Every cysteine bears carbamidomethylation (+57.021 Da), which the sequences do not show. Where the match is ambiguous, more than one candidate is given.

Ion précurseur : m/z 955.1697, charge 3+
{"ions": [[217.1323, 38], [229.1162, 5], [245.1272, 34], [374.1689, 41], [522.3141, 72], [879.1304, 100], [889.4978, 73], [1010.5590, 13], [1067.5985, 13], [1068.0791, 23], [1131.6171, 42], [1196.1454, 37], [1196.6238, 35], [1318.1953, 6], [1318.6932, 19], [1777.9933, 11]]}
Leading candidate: VEPFEGANIEPAALEFTGIKLDHPLR - probable
Mods: none; Calculated monoisotopic mass: 2862.4916 Da; Error: -1.5 ppm; Share of listed intensity explained: 86%; Species: Pseudomonas putida; Precursor neutral mass: 2862.487 Da
Peak assignments: 879.1304: y24^3, 889.4978: y16^2, 522.3141: y4, 1131.6171: y21^2, 374.1689: int EPF, 217.1323: int PF-28, 1196.1454: y22^2, 245.1272: int PF, 1067.5985: y19^2, 1010.5590: y18^2, 1777.9933: y16, 1318.1953: y24^2, 229.1162: b2

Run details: organism=Pseudomonas putida KT2440. Sample details: strain: PaW85 (KT2440 isogenic); material: whole cells; genotype: wild type; medium: M9 glucose + casamino acids; time: mid-log phase. For digestion, trypsin was used. For these measurements the instrument was LTQ Orbitrap XL.